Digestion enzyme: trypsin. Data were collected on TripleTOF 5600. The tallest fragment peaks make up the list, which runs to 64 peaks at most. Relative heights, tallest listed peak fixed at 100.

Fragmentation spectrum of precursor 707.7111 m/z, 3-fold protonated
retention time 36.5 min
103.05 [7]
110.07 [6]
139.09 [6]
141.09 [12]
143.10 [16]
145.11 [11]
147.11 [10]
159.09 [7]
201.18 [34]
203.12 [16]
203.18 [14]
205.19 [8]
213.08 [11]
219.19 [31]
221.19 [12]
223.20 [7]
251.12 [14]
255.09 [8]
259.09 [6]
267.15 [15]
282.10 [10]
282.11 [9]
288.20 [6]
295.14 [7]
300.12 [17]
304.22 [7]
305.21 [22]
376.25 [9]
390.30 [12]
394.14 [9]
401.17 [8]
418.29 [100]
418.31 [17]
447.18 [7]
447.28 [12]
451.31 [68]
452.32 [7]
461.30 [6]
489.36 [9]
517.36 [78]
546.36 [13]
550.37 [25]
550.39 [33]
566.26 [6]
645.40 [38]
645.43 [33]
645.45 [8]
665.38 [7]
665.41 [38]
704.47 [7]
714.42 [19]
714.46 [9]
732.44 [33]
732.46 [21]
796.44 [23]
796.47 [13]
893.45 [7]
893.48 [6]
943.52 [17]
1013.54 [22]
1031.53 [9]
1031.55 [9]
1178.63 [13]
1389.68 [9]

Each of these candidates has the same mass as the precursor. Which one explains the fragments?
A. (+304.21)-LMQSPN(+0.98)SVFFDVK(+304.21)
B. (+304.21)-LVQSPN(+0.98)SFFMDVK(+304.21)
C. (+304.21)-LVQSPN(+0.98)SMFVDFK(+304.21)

Option B, (+304.21)-LVQSPN(+0.98)SFFMDVK(+304.21). In terms of matched b and y ions, the counts are 4 for A, 12 for B and 7 for C.

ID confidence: 0.95
Peaks accounted for: b1 418.29, b2 517.36, y1 451.31, y3 665.41, y2 550.39, b3 645.43, b7-H2O 1013.54, b4 732.46, y5 943.52, int. SPN(+0.98) 300.12, b8 1178.63, y4 796.47, a1 390.30, int. FMD 394.14, b4-H2O 714.46, b7 1031.55, y9 1389.68, a2 489.36